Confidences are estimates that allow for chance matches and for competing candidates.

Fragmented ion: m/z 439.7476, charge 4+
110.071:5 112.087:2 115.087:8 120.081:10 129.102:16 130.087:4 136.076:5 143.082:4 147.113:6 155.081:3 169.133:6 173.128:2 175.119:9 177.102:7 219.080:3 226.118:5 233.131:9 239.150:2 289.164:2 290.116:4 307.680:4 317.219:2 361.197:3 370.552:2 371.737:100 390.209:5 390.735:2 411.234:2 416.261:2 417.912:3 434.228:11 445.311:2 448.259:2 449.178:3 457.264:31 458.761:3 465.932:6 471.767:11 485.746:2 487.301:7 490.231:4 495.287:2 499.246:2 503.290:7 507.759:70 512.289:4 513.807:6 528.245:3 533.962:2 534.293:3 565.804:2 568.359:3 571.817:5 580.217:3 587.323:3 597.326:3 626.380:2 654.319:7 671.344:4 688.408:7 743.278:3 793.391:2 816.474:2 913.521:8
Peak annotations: 175.119 y1 | 416.261 y3 | 487.301 y4 | 371.737 y6++ | 571.817 y10++ | 465.932 y12+++ | 361.197 b3 | 307.680 b5++ | 507.759 b9++ | 597.326 b5-NH3 | 499.246 b9-NH3++ | 177.102 a2 | 654.319 internal-PRPSTD | 112.087 Imm-R-NH3 | 120.081 Imm-F
Top hit: GFRPRPSTDVRALQR
P(correct): 0.90
PTMs: none
Elemental formula: C75H126N28O21
Explained intensity: 50%
Measured neutral mass: 1754.961 Da

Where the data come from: The sample: run type: standard. The spectra were recorded with HCD fragmentation. These are synthetic peptides, not a digest.